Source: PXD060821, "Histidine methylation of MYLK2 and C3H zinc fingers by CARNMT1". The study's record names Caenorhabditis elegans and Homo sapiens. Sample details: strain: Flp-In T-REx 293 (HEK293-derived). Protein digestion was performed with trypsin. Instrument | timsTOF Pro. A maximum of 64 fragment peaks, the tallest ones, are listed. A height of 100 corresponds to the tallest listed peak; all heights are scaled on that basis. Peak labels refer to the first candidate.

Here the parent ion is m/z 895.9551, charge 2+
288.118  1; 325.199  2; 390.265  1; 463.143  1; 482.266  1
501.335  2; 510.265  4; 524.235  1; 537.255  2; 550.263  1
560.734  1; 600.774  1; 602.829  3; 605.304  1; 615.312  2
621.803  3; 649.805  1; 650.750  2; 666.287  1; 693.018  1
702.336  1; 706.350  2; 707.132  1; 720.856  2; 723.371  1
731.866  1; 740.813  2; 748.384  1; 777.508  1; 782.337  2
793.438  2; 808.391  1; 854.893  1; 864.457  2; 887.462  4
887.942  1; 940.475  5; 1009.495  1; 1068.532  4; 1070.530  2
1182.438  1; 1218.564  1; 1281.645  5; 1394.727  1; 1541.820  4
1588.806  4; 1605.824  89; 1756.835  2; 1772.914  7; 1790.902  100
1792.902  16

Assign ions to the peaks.
y4 (501.34) | y6 +EY (793.44) | y7 +M[Oxidation] (940.48) | y8 +Q (1068.53) | y10 +NV (1281.65) | y11 +L (1394.73) | y13 +PN (1605.82) | b5 (510.27) | b7 +NV (723.37) | y13-CH4SO (1541.82) | y13-NH3 (1588.81) | b7-NH3 (706.35) | a5 (482.27) | parent (1790.90)

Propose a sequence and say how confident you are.
1) GQPNLNVQM[Oxidation]EYLLQK, high, 99%

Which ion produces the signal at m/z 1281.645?
Ion y10 is the peak at m/z 1281.645: the last 10 residues (NVQMEYLLQK), charge 1+.

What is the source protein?
Thyroid transcription factor 1-associated protein 26 (CCDC59, Q9P031, Homo sapiens), residues 222 to 236.